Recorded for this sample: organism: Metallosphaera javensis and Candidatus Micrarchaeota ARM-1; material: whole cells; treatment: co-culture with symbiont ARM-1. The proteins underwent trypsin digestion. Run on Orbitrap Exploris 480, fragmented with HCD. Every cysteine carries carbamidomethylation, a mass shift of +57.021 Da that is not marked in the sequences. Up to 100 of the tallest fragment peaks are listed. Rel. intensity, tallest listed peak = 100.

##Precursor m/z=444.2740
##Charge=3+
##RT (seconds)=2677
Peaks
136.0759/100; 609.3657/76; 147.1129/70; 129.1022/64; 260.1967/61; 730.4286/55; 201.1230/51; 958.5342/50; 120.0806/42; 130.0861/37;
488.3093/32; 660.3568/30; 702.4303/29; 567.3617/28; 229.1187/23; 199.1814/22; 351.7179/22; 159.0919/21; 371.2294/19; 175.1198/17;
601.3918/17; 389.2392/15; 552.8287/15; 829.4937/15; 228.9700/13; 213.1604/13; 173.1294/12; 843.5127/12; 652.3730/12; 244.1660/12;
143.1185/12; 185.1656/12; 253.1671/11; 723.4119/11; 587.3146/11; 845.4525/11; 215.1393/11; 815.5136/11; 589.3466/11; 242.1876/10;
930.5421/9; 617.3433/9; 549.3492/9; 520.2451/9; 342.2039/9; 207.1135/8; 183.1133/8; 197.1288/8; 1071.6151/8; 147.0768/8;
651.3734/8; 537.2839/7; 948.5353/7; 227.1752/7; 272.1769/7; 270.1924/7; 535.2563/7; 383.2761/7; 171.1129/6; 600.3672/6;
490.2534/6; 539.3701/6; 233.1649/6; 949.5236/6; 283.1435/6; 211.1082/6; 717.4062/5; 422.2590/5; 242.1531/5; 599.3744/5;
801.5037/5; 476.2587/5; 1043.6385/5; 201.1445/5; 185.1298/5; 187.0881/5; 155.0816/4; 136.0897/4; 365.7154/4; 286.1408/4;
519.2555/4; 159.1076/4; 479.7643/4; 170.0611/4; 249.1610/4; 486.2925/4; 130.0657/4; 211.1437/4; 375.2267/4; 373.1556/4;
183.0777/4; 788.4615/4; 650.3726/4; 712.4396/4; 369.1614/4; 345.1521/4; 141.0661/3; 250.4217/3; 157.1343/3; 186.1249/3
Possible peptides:
  ILRPSYLVELK, confident, 99%
Modified residues: none | Formula: C63H107N15O16 | Theoretical neutral mass: 1329.8020 Da | Mass error: -1.4 ppm | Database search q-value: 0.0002
Peak identities:
129.1022,y1-18
130.0861,y1-17
136.0759,Y immonium
147.1129,y1
185.1656,internal LV-28
199.1814,a2
201.1230,internal VE-28
211.1082,internal VE-18
213.1604,internal LV
227.1752,b2
229.1187,internal VE
242.1876,y2-18
260.1967,y2
270.1924,internal LR
342.2039,internal LVE
365.7154,b6^2
371.2294,y3-18
383.2761,b3
389.2392,y3
422.2590,b7^2
488.3093,y4
539.3701,a5
549.3492,b5-18
552.8287,y9^2
567.3617,b5
601.3918,y5
609.3657,y10^2
702.4303,a6
730.4286,b6
815.5136,a7
843.5127,b7
948.5353,y8
1071.6151,b9